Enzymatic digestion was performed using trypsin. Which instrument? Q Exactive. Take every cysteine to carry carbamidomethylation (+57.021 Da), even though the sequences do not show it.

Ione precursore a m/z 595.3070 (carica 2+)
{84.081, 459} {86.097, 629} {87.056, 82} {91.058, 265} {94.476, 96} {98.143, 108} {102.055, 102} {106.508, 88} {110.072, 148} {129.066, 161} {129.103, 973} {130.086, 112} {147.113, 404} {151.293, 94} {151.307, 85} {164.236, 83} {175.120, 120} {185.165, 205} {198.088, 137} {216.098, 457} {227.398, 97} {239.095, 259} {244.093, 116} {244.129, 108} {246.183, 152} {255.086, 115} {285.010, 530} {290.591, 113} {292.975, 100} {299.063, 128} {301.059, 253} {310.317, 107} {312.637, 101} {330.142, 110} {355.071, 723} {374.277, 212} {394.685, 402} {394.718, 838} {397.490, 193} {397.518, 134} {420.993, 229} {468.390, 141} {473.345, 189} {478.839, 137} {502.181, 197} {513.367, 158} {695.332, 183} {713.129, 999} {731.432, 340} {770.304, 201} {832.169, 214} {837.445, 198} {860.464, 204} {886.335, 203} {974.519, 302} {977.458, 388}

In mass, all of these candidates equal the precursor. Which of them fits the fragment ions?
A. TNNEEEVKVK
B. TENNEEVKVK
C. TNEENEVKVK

The answer is A. Series b and y, matched ions: 9 for A, 5 for B and 6 for C.

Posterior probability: 0.99
Fragment annotation: 84.081 is imm. K-NH3; 87.056 is imm. N; 102.055 is imm. E; 129.103 is y1-H2O; 130.086 is y1-NH3; 147.113 is y1; 198.088 is b2-H2O; 216.098 is b2; 246.183 is y2; 330.142 is b3; 374.277 is y3; 473.345 is y4; 731.432 is y6; 860.464 is y7; 974.519 is y8